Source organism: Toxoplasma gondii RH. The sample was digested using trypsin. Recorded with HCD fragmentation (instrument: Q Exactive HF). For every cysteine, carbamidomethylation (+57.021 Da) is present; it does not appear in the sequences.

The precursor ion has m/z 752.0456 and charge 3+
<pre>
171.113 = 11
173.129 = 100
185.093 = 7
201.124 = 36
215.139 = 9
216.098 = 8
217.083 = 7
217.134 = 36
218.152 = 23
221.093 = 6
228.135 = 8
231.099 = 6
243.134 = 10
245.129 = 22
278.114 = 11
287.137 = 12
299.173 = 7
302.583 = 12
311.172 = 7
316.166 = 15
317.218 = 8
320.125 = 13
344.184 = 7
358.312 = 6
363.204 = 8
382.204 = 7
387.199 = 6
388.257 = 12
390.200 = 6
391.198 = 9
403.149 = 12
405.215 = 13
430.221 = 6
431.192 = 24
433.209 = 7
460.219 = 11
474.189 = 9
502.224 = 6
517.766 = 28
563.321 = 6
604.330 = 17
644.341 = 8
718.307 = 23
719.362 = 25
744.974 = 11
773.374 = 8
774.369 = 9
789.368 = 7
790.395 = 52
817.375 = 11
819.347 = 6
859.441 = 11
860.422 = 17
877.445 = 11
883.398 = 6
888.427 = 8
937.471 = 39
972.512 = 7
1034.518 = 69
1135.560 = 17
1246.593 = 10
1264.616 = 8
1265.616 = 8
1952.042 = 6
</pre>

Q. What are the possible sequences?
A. SLYGGIANTLETPFADSEAVAK
Conf.: 0.99
Runners-up: none in contention

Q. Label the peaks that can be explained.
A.
| m/z | ion |
|---|---|
| 173.129 | a2 |
| 1034.518 | y10 |
| 790.395 | y8 |
| 937.471 | y9 |
| 201.124 | b2 |
| 217.134 | int PF-CO |
| 517.766 | y10(2+) |
| 719.362 | y7 |
| 431.192 | int PFAD |
| 218.152 | y2 |
| 245.129 | int PF |
| 604.330 | y6 |
| 1135.560 | y11 |
| 860.422 | b9-NH3 |
| 316.166 | int PFA |
| 388.257 | y4 |
| 287.137 | int ANT |
| 403.149 | int ADSE |
| 877.445 | b9 |
| 171.113 | int GI |
| 859.441 | b9-H2O |
| 278.114 | int YGG |
| 460.219 | b5-H2O |
| 1246.593 | y12-H2O |
| 243.134 | int LE |
| 391.198 | int LYGG |
| 215.139 | int TL |
| 773.374 | y8-NH3 |
| 1265.616 | y12 M+1 |
| 216.098 | int NT |
| 228.135 | int GGI |
| 644.341 | b7-H2O |
| 1264.616 | y12 |
| 317.218 | y3 |
| 972.512 | b10-H2O |
| 217.083 | int SE |
| 344.184 | int TLE |
| 299.173 | int IAN |
| 221.093 | int YG |
| 231.099 | int ET |

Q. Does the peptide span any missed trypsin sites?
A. Zero missed sites.

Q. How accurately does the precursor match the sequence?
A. Theoretical m/z 752.0461; mass error -0.7 ppm.

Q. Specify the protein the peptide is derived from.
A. Rhoptry neck protein 4 (RON4, B6KJ32), residues 682 to 703; the same sequence is also encoded elsewhere (other genes: 1).

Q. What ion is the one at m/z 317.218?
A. The peak at m/z 317.218 is assigned to y3, which represents the last 3 residues (VAK), charge 1+.